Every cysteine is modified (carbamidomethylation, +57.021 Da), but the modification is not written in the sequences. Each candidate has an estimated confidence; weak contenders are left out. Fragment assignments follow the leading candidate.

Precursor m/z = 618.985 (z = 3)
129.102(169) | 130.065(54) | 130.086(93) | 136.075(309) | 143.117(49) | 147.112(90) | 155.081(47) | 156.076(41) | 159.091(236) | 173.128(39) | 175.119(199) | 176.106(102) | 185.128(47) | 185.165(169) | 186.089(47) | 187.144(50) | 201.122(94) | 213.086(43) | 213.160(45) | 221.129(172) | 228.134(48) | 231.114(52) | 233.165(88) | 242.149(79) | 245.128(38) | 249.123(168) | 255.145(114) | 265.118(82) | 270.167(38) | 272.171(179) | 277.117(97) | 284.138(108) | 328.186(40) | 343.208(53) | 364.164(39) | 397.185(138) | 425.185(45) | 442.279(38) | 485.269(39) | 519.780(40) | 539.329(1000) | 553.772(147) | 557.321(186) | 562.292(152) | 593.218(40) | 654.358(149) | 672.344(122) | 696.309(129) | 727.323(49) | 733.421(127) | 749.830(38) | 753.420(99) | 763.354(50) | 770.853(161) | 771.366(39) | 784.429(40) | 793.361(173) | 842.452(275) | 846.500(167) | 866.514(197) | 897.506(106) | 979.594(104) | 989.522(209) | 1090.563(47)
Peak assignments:
- 175.119: y1 +R
- 272.171: y2 +P
- 343.208: y3 +A
- 442.279: y4 +V
- 539.329: y5 +P
- 270.167: y5++
- 654.358: y6 +D
- 753.420: y7 +V
- 866.514: y8 +L
- 979.594: y9 +L
- 593.218: b5
- 255.145: y2-NH3
- 265.118: a2
- 328.186: LVD internal
- 136.075: Y immonium
- 159.091: W immonium
First choice: YEDANPWLLVDPVAPR
Assignment confidence: very high, 99%
PTMs: none | Molecular formula: C86H127N21O25 | Intensity explained: 39% | Bond coverage: 10 of 15 | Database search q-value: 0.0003 | Protein: Multiple inositol polyphosphate phosphatase 1 (Minpp1, Q9Z2L6) | Residues: 53-68 | Species: Mus musculus | Neutral mass: 1853.933 Da

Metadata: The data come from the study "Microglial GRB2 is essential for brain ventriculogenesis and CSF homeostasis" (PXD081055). Sample organism: Mus musculus. Conditions of this sample: material: whole brain; genotype: wild type (Grb2 fl/fl control). Proteolytic enzyme: trypsin. Setup: Q Exactive Plus, HCD.